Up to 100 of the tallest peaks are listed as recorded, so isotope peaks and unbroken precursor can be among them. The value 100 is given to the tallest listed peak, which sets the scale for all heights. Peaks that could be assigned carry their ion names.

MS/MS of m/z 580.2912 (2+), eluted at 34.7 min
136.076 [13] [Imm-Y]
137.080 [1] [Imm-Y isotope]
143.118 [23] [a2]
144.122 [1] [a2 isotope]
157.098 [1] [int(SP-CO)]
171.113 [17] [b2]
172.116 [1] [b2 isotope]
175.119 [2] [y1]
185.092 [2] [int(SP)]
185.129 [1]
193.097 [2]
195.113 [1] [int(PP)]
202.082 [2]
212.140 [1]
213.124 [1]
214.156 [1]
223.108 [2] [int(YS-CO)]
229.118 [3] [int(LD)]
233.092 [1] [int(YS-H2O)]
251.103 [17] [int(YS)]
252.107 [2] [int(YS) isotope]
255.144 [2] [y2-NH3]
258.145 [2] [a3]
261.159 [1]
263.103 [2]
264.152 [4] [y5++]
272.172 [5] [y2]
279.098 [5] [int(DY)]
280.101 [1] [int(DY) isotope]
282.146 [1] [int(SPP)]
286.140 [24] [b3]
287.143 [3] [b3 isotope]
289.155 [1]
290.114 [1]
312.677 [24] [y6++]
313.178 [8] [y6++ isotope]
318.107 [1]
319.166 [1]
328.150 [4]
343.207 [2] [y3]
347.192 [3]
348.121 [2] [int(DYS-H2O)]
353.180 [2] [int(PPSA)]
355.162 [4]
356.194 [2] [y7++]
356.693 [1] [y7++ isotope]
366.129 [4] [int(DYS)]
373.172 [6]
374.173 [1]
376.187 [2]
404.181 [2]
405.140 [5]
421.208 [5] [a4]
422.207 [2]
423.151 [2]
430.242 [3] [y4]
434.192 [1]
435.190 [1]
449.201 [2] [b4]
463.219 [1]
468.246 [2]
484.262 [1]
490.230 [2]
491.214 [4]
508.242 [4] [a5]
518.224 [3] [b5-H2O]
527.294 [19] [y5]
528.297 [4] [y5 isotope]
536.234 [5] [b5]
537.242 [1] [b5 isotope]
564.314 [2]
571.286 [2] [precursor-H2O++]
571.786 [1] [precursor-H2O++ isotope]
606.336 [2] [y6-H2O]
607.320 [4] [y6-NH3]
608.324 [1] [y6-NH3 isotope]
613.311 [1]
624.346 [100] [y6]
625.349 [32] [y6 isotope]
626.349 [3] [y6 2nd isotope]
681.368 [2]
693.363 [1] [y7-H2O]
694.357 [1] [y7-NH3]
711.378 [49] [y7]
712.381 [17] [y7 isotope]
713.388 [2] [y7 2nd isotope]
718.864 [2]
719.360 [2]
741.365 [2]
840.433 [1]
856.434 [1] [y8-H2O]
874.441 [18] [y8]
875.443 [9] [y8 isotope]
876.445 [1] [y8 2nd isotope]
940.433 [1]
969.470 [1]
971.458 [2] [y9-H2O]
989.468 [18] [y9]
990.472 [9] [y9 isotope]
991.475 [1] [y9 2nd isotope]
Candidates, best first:
1. GLDYSPPSAPR	very high
Modifications: none | Molecular formula: C51H78N14O17 | Calculated monoisotopic mass: 1158.5669 Da | Protein: Ataxin-1 (ATXN1, P54253) | Protein positions: 84-94 | Taxon: Homo sapiens | Precursor neutral mass: 1158.568 Da

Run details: The sample analysed here came from Homo sapiens. The fragments were produced by HCD.